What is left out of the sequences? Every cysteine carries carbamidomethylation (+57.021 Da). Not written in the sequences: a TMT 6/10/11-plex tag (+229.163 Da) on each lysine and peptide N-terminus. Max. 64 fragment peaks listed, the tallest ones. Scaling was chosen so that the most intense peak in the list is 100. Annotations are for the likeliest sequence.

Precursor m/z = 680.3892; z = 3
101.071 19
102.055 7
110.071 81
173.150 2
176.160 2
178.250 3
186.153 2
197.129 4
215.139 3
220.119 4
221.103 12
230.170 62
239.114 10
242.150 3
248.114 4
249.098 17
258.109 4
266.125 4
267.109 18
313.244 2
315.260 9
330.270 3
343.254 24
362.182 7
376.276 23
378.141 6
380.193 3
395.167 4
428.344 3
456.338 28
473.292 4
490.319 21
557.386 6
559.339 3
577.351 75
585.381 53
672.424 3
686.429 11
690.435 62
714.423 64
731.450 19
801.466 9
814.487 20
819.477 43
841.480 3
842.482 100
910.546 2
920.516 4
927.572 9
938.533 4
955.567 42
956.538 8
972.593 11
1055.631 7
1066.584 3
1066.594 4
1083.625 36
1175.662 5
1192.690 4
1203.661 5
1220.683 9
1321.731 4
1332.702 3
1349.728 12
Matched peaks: 376.276: y_1 +K | 490.319: y_2 +N | 577.351: y_3 +S | 690.435: y_4 +I | 819.477: y_5 +E | 956.538: y_6 +H | 343.254: b_1 +L | 456.338: b_2 +L | 585.381: b_3 +E | 714.423: b_4 +E | 842.482: b_5 +Q | 955.567: b_6 +L | 1083.625: b_7 +Q | 1220.683: b_8 +H | 1349.728: b_9 +E | 473.292: y_2-NH3 | 559.339: y_3-H2O | 672.424: y_4-H2O | 801.466: y_5-H2O | 1066.584: y_7-H2O | 938.533: b_6-NH3 | 1066.594: b_7-NH3 | 1203.661: b_8-NH3 | 1332.702: b_9-NH3 | 315.260: a_1 | 428.344: a_2 | 557.386: a_3 | 686.429: a_4 | 814.487: a_5 | 927.572: a_6 | 1055.631: a_7 | 1192.690: a_8 | 1321.731: a_9 | 239.114: int. HE-CO | 242.150: int. QL | 249.098: int. HE-H2O | 258.109: int. EQ | 266.125: int. QH | 267.109: int. HE | 362.182: int. HEI-H2O | 380.193: int. HEI | 395.167: int. QHE | 101.071: immonium Q | 102.055: immonium E | 110.071: immonium H | 230.170: tag ion
Putative peptide: LLEEQLQHEISNK [99%]
Theoretical neutral mass: 2038.1464 Da
Protein: Kinectin (KTN1, Q86UP2)
Protein positions: 684-696
Organism: Homo sapiens
Precursor neutral mass: 2038.146 Da

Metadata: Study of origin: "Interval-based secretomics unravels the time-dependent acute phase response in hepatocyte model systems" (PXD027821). The biological material was derived from Homo sapiens. Conditions of this sample: material: secretome (cell culture supernatant). Proteins were proteolysed with trypsin. The peptides were measured on Q Exactive.